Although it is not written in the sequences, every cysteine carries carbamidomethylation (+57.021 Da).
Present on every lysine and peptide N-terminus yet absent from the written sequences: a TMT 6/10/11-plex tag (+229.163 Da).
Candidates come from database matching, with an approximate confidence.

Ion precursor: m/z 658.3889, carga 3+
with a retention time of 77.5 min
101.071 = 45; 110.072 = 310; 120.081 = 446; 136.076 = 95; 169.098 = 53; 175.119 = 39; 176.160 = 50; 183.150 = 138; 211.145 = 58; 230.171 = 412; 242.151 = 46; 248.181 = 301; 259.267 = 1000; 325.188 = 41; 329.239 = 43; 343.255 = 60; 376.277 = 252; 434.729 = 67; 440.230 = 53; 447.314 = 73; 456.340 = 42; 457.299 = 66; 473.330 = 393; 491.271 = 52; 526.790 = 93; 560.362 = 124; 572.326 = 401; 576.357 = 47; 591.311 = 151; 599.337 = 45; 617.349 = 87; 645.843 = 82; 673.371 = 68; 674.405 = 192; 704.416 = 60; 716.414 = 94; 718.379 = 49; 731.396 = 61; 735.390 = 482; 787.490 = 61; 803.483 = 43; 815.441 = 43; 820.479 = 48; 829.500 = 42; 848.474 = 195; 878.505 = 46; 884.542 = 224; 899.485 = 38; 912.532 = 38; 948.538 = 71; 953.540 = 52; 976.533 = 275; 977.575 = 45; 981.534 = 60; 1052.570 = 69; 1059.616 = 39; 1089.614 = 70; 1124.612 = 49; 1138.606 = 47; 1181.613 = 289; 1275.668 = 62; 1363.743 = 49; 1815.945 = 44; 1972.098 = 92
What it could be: {"VGAN[Deamidated]YLQLPINSPK": "high, 99%"}
Molecular formula: C85[13C]8H151N19[15N]2O25
Theoretical neutral mass: 1972.1399 Da
Precursor mass error: +2.5 ppm
Bonds covered: 12 of 13
Taxon: Bacillus subtilis
Residues whose order the peaks leave open: G2-A3
Peak identities: imm. Q (101.071), imm. Y (136.076), intact tag (230.171), int PIN (325.188), b(1) (329.239), y(1) (376.277), b(3) (457.299), y(2) (473.330), y(3) (560.362), b(4) (572.326), y(4) (674.405), b(5) (735.390), y(5) (787.490), a(6) (820.479), b(6) (848.474), y(6) (884.542), a(7) (948.538), b(7) (976.533), b(8) (1089.614)

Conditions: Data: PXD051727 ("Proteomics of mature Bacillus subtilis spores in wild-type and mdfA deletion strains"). Sample species: Bacillus subtilis PY79. Recorded for this sample: strain: PY79; material: mature spores; extract: high pH reversed-phase peptide fraction; fraction: 6. Proteins were cut into peptides with trypsin. These spectra were measured on Orbitrap Fusion.